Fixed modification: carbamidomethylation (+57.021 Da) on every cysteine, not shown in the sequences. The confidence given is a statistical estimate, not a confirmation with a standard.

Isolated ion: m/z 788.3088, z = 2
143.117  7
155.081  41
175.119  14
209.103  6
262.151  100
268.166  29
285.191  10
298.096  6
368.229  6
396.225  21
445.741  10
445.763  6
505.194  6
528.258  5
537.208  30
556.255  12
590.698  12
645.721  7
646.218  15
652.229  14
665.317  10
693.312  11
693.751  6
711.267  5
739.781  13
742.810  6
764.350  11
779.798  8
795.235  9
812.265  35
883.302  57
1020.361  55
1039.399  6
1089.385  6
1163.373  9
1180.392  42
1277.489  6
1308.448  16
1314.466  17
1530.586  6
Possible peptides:
1) PGLQCHACDCDSR, probability 99%
PTMs: only the fixed ones | Bond coverage: 11 of 12 | Protein match: Laminin subunit beta-2 (LAMB2, P55268) | Protein positions: 1136-1148 | Precursor neutral mass: 1574.603 Da | Order taken from the database: C10-D11
Assignments:
b2: 155.081
y1: 175.119
int HA: 209.103
y2: 262.151
b3: 268.166
int CH: 298.096
a4: 368.229
b4: 396.225
a5: 528.258
y4: 537.208
b5: 556.255
y9++: 590.698
y10-H2O++: 645.721
y10-NH3++: 646.218
y5: 652.229
a6: 665.317
b6: 693.312
y11++: 711.267
y12++: 739.781
b7: 764.350
precursor-NH3++: 779.798
y6-NH3: 795.235
y6: 812.265
y7: 883.302
y8: 1020.361
b9: 1039.399
y9-NH3: 1163.373
y9: 1180.392
y10: 1308.448
b11: 1314.466

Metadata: Source species: Homo sapiens. Recorded for this sample: clinical group: histologically normal; time: adult; material: heart; extract: basic reversed-phase peptide fractionation; method: basic reversed-phase fractionation, LTQ Orbitrap Elite; fraction: 23. Fragment ions were generated by HCD.